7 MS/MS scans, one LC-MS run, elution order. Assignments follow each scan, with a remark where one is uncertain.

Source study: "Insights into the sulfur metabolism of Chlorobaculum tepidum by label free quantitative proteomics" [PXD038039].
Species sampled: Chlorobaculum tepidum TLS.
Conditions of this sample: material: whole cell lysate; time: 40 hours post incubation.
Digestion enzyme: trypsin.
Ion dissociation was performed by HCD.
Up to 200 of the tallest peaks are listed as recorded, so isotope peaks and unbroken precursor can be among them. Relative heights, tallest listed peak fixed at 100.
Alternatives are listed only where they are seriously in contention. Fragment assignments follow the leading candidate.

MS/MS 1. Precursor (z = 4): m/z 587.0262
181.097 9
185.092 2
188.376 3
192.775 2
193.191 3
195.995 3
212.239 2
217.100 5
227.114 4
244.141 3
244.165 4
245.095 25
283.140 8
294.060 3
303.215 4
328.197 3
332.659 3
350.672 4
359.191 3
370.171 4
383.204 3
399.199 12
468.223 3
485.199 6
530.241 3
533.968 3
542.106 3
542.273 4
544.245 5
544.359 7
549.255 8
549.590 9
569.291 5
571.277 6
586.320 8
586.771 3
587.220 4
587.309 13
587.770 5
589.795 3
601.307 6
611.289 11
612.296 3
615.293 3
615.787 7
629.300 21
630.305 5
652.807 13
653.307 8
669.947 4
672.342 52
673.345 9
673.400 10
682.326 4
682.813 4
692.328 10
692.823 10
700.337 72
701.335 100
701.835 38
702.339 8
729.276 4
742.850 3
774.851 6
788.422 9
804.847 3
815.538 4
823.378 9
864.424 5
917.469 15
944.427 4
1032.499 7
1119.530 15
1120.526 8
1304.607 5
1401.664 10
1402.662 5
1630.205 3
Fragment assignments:
303.22 y2 +RK
544.36 y4 +QI
673.40 y5 +E
788.42 y6 +D
917.47 y7 +E
1032.50 y8 +D
1119.53 y9 +S
1304.61 y11 +GQ
652.81 y11^2
1401.66 y12 +P
701.34 y12^2
774.85 y13^2 +M(+15.99)
823.38 y14^2 +P
549.26 y14^3
244.14 b2 +SR
542.27 b6
629.30 b7 +S
700.34 b8 +A
350.67 b8^2
399.20 b9^2 +P
944.43 b10 +M(+15.99)
328.20 y5-18^2
615.29 y10-18^2
615.79 y10-17^2
692.33 y12-18^2
742.85 y13-64^2
227.11 b2-17
468.22 b5-17
611.29 b7-18
682.33 b8-18
601.31 a7
672.34 a8
185.09 internal PS
217.10 internal PM(+15.99)-28
245.10 internal PM(+15.99)
283.14 internal PGQ
370.17 internal PGQS
485.20 internal PGQSD
549.59 y14^3 M+1
612.30 b7-18 M+1
630.31 b7 M+1
653.31 y11^2 M+1
673.35 a8 M+1
692.82 y12-18^2 M+1
701.84 y12^2 M+1
702.34 y12^2 M+2
1120.53 y9 M+1
1402.66 y12 M+1
Putative peptide: SRPSGGSAPM(+15.99)PGQSDEDEQIRK (secure)
Modified residues: oxidation on M10; Chemical formula: C93H153N31O38S; Monoisotopic mass: 2344.0714 Da; Precursor mass error: +1.8 ppm; Cleavages seen: 14 of 21; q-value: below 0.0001; Protein: Cell division protein FtsZ (ftsZ, Q8KGD8)

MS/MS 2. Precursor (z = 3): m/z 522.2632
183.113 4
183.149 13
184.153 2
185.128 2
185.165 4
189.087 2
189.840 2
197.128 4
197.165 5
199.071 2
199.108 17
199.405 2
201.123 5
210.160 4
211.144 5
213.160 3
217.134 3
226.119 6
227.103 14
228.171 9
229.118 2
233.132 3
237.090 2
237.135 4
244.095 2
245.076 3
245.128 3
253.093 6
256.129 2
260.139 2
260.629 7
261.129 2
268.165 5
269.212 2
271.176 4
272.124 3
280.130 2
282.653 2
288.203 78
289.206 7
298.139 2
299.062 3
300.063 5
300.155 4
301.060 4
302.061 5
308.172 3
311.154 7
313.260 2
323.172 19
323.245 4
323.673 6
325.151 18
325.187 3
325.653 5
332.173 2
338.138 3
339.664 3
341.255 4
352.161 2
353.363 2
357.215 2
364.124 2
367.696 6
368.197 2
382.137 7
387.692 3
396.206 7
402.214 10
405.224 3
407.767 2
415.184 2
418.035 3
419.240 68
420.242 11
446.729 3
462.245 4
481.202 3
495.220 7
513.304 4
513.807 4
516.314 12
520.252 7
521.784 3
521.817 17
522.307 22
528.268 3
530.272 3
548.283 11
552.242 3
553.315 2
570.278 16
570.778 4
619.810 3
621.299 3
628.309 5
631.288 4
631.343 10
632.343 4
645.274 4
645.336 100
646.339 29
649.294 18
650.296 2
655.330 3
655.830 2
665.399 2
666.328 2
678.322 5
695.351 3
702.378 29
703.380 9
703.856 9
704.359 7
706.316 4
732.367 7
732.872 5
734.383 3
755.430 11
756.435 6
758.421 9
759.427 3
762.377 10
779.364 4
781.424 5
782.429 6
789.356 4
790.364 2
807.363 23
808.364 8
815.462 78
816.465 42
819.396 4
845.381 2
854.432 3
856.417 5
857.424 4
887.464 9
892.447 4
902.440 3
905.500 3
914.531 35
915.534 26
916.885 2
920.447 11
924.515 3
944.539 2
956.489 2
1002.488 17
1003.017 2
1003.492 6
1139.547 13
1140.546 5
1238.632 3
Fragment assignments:
419.24 y3 +PFR
548.28 y4 +E
645.34 y5 +P
323.17 y5^2
758.42 y6 +I
887.46 y7 +E
1002.49 y8 +D
1139.55 y9 +H
570.28 y9^2
619.81 y10^2 +V
655.33 y11^2 +A
703.86 y12^2 +P
732.37 y13^2 +G
256.13 b3 +TGP
678.32 b7
339.66 b7^2
807.36 b8 +E
920.45 b9 +I
402.21 y3-17
530.27 y4-18
628.31 y5-17
695.35 y12-17^2
789.36 b8-18
902.44 b9-18
779.36 a8
892.45 a9
226.12 internal GPA
268.17 internal PAV
308.17 internal AVH
325.19 internal GPAV
352.16 internal VHD
364.12 internal HDE-18
382.14 internal HDE
405.22 internal PAVH
481.20 internal VHDE
495.22 internal HDEI
520.25 internal PAVHD
649.29 internal PAVHDE
323.67 y5^2 M+1
420.24 y3 M+1
570.78 y9^2 M+1
646.34 y5 M+1
650.30 internal PAVHDE M+1
655.83 y11^2 M+1
704.36 y12^2 M+1
732.87 y13^2 M+1
759.43 y6 M+1
790.36 b8-18 M+1
808.36 b8 M+1
1003.49 y8 M+1
1140.55 y9 M+1
Putative peptide: TGPAVHDEIPEPFR (secure)
Modified residues: none; Chemical formula: C70H105N19O22; Monoisotopic mass: 1563.7682 Da; Precursor mass error: -0.2 ppm; Cleavages seen: 11 of 13; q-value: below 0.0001; Protein: DUF883 domain-containing protein (CT1767, Q8KBL9)
Probable second peptide in the scan: KVLADLDLR [z=2] - b2 228.17, y2 288.20, b3 341.26, y4 516.31, y5 631.34, y6 702.38, b7 755.43, y7 815.46, y8 914.53

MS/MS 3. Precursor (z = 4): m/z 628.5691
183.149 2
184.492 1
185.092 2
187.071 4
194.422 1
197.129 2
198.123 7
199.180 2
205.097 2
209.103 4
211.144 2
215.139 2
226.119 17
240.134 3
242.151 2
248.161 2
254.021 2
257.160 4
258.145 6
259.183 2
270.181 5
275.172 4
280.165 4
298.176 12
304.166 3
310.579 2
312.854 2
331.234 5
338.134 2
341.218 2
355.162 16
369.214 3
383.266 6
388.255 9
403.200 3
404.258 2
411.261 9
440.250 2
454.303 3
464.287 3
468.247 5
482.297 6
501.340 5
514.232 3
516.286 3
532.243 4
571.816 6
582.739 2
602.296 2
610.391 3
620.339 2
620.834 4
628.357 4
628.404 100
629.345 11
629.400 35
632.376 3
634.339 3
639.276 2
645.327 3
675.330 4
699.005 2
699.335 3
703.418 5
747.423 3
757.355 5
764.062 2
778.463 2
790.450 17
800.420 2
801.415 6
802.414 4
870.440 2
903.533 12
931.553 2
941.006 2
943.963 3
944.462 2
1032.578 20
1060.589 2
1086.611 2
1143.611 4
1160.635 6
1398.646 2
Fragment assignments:
248.16 y2 +TK
634.34 y5 +KEE
747.42 y6 +I
931.55 y8 +AL
1060.59 y9 +E
943.96 y16^2
675.33 y17^3 +H
699.01 y18^3 +A
205.10 b2 +GF
304.17 b3 +V
602.30 b11-18^2
699.34 y18^3 M+1
944.46 y16^2 M+1
Putative peptide: GFVIAHWDGTHETEALIKEETK (probable)
Modified residues: none; Chemical formula: C113H171N29O36; Monoisotopic mass: 2510.2442 Da; Precursor mass error: +1.2 ppm; Cleavages seen: 10 of 21; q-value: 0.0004; Protein: Proline--tRNA ligase (proS, Q8KCD1)

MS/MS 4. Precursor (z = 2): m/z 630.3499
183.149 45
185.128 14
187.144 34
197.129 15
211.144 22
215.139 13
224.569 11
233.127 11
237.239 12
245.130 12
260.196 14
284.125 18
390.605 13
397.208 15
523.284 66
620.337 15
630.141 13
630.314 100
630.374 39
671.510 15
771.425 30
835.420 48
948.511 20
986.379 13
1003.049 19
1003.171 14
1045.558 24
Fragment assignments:
260.20 y2 +LK
835.42 y7
948.51 y8 +L
1045.56 y9 +P
523.28 y9^2
215.14 b2 +LT
771.43 y7-64
197.13 b2-18
187.14 a2
183.15 internal PL-28
185.13 internal AL
211.14 internal PL
397.21 internal PLDA
Putative peptide: LTPLDALM(+15.99)ELK (probable)
Modified residues: oxidation on M8; Chemical formula: C56H98N12O18S; Monoisotopic mass: 1258.6843 Da; Precursor mass error: +0.8 ppm; Cleavages seen: 4 of 10; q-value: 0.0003; Protein: DNA mismatch repair protein MutS (mutS, Q8KCC0)

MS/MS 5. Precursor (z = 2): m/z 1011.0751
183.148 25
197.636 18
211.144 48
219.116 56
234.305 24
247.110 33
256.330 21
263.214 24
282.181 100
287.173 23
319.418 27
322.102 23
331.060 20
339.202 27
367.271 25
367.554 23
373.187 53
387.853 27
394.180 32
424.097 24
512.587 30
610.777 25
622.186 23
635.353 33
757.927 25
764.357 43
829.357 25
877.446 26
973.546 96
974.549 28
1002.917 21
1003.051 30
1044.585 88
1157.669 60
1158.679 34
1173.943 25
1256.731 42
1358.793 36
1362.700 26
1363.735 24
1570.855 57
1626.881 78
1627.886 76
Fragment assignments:
635.35 y5
973.55 y8 +PIQ
1044.59 y9 +A
1157.67 y10 +L
1256.73 y11 +V
1626.88 y15
211.14 b2 +LP
282.18 b3 +A
183.15 a2
339.20 internal PIQ
974.55 y8 M+1
1158.68 y10 M+1
1627.89 y15 M+1
Putative peptide: LPAIGPDTVLAPIQPYLSR (probable)
Modified residues: none; Chemical formula: C94H153N23O26; Monoisotopic mass: 2020.1357 Da; Precursor mass error: -0.0 ppm; Cleavages seen: 8 of 18; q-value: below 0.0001; Protein: Light-independent protochlorophyllide reductase subunit N (bchN, Q9F716)

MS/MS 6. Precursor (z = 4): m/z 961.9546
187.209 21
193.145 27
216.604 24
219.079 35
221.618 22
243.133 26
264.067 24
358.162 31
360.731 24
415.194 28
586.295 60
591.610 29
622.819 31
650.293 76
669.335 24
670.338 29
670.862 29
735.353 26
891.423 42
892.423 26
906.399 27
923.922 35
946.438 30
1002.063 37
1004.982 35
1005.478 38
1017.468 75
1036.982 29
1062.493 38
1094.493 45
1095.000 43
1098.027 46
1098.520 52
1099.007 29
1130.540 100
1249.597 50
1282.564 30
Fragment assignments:
650.29 y6
906.40 y8 +QQ
1036.98 y17^2
1094.49 y18^2 +D
1017.47 b9
1130.54 b10 +I
586.30 y6-64
1005.48 y9-64
1249.60 y11-64
1004.98 y17-64^2
1062.49 y18-64^2
735.35 b13-18^2
219.08 a2
358.16 internal LED
415.19 internal TGQQ
1095.00 y18^2 M+1
Putative peptide: DMTGQQIKDILEDVADNLFNRDPFYQQGGDM(+15.99)VR (uncertain)

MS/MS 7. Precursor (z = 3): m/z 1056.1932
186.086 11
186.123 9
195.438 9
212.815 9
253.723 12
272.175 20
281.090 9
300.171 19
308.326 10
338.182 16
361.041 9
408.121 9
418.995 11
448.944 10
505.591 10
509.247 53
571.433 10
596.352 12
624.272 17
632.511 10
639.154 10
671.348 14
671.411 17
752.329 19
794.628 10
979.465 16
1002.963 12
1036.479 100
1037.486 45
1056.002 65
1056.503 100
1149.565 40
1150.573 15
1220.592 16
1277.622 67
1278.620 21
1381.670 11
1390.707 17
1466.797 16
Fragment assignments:
338.18 y2 +YR
509.25 y4 +GN
624.27 y5 +D
752.33 y6 +Q
979.47 y8 +NL
1036.48 y9 +G
1149.57 y10 +I
1220.59 y11 +A
1277.62 y12 +G
1390.71 y13 +L
300.17 b2 +WL
272.18 a2
186.09 internal QG
1037.49 y9 M+1
1150.57 y10 M+1
1278.62 y12 M+1
Putative peptide: WLAEGVADEFLNVQGFLGAIGNLQDGNYR (probable)
Modified residues: none; Chemical formula: C143H212N38O44; Monoisotopic mass: 3165.5520 Da; Precursor mass error: +1.8 ppm; Cleavages seen: 11 of 28; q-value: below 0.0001; Protein: Cobalt chelatase CbiK, putative (CT0389, Q8KFD8)